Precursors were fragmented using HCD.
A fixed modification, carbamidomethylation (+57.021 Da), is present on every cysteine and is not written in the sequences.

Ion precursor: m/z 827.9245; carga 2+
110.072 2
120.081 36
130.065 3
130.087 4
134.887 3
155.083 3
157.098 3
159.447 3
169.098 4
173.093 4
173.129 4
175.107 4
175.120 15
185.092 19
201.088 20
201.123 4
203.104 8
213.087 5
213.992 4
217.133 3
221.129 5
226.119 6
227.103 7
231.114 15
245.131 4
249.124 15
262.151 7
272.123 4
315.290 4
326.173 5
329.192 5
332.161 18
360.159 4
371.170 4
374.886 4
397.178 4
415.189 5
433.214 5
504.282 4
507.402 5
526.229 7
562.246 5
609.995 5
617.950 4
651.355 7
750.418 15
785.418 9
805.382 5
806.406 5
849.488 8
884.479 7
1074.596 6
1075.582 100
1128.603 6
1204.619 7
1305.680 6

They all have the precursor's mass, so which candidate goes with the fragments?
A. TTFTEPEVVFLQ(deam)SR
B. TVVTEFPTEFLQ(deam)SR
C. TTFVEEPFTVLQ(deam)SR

Option A, TTFTEPEVVFLQ(deam)SR. A count of matched b and y ions gives 10 for A, 5 for B and 5 for C.

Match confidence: 0.90
Fragment annotation:
y9	1075.582
imm F	120.081
b2-H2O	185.092
b3-H2O	332.161
int. TF-H2O	231.114
int. TF	249.124
y6	750.418
y1	175.120
b2	203.104
y7	849.488
int. EP	227.103
y2	262.151
y5	651.355
y10	1204.619
y11	1305.680
int. PEV	326.173
b5-H2O	562.246
int. TF-CO	221.129
b4-H2O	433.214
a2	175.107
y4	504.282